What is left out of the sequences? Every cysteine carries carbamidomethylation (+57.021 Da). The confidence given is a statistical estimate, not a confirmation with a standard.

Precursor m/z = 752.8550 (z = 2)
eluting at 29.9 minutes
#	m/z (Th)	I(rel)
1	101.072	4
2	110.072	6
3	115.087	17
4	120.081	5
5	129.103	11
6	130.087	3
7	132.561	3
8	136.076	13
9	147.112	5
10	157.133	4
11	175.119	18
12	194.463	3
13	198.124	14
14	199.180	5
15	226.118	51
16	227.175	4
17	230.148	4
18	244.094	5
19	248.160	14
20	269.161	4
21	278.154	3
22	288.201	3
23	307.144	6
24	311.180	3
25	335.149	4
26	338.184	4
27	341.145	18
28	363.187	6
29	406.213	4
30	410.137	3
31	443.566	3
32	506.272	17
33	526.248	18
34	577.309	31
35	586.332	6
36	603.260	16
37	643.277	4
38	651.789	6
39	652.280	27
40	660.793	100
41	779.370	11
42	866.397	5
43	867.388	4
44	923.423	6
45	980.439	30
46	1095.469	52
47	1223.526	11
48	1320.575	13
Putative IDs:
* LAPQN[+0.9840]GGSSDAPAYR, 99%
Chemical formula: C63H97N19O24; Precursor mass error: +0.0 ppm; Bonds covered: 11 of 14; Source protein: Torsin-1A-interacting protein 1 (TOR1AIP1, Q5JTV8); Protein's organism: Homo sapiens; Neutral mass: 1503.695 Da; Stretches of unproven order: L1-A2, S9-D10, P12-A13
Marked peaks: imm Q at 101.072; imm Y at 136.076; a2 at 157.133; y1 at 175.119; PQ-CO internal at 198.124; PQ internal at 226.118; QN[+0.9840] internal at 244.094; y2 at 338.184; PQN[+0.9840] internal at 341.145; y4 at 506.272; y5 at 577.309; y12-H2O++ at 603.260; y13-H2O++ at 651.789; y13-NH3++ at 652.280; y13++ at 660.793; y7 at 779.370; y8 at 866.397; y9 at 923.423; y10 at 980.439; y11 at 1095.469; y12 at 1223.526; y13 at 1320.575

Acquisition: The sample was prepared from Homo sapiens. Experimental condition: material: tumor tissue; clinical group: adamantinomatous craniopharyngioma. Enzyme: trypsin. The mass spectrometer used was Q Exactive Plus, with HCD as the fragmentation method.